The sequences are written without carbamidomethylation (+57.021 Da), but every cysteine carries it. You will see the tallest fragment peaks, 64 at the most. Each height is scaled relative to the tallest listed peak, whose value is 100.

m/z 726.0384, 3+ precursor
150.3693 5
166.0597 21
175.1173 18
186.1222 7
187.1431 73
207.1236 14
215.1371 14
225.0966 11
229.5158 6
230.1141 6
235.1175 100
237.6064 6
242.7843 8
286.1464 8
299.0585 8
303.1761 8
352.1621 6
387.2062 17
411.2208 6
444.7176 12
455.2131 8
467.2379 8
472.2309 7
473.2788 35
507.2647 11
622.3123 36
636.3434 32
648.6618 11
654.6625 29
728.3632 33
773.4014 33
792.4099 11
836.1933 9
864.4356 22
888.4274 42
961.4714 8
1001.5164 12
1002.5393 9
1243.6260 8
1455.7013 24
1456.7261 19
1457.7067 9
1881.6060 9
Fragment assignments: 175.1173 y1; 186.1222 internal-GK; 187.1431 a2; 207.1236 internal-PH-CO; 215.1371 b2; 225.0966 internal-HS; 235.1175 internal-PH; 286.1464 y3-NH3; 303.1761 y3; 387.2062 y7^2; 444.7176 y8^2; 455.2131 internal-PDEL; 467.2379 b9^2; 473.2788 y5; 507.2647 internal-PHSGK; 622.3123 y11^2; 636.3434 y6; 654.6625 y18^3; 728.3632 y13^2; 773.4014 y7; 792.4099 y14^2; 864.4356 y16^2; 888.4274 y8; 1001.5164 y9; 1243.6260 y11; 1455.7013 y13
Best match: TIPHSGKPDELIDHYGIGAR
Reliability: 99%
Alternatives: none close
Elemental formula: C96H150N28O30 | Calculated monoisotopic mass: 2175.1073 Da | From protein: Transketolase (Tktl, A0A0K2GG43) | Residues: 591-610 | Neutral mass: 2175.093 Da | Order not fixed by the main ion series: T1-I2, P3-H4, S5-G6, P8-D9, E10-L11, G16-I17, G18-A19

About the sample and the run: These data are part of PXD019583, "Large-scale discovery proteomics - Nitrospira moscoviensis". Sample organism: Nitrospira moscoviensis. The sample: run type: fraction series; strain: M-1; genome: NZ_CP011801.1; material: cells; medium: NOB mineral salts medium with nitrite; setting: membrane bioreactor, steady state; extract: soluble protein fraction, high pH reversed-phase fractionated; fraction: high pH fraction 4. Proteins were subjected to digestion with trypsin. Which instrument? Q Exactive.